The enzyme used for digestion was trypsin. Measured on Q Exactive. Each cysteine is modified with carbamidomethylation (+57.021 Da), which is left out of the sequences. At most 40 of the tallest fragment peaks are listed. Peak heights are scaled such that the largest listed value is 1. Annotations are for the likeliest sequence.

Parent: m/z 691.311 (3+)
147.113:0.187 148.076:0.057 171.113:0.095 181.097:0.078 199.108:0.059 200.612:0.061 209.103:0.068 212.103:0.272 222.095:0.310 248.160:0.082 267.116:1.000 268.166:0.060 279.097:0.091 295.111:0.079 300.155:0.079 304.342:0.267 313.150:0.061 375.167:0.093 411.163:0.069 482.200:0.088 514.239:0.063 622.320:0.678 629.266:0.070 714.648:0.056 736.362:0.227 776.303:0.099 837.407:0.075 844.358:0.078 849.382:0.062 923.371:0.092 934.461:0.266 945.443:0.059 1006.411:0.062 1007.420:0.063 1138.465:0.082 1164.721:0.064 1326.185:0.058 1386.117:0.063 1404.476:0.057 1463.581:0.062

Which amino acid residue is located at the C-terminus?
Lysine, symbol K.

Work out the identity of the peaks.
147.11: y1 +K; 248.16: y2 +T; 622.32: y5 +PNY; 736.36: y6 +N; 837.41: y7 +T; 934.46: y8 +P; 295.11: b2 +MY; 776.30: b7; 923.37: b8 +F; 1138.47: b10 +TN; 1006.41: b9-18; 267.12: a2; 171.11: internal-PT-28; 181.10: internal-PT-18; 199.11: internal-PT; 209.10: internal-HA; 212.10: internal-NP; 279.10: internal-YD; 313.15: internal-TNP; 375.17: internal-PNY; 411.16: internal-DTGH; 1007.42: b9-18+i

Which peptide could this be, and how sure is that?
  MYDTGHAFTNPTNPNYTK (99%)

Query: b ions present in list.
b2, b7, b8 and b10.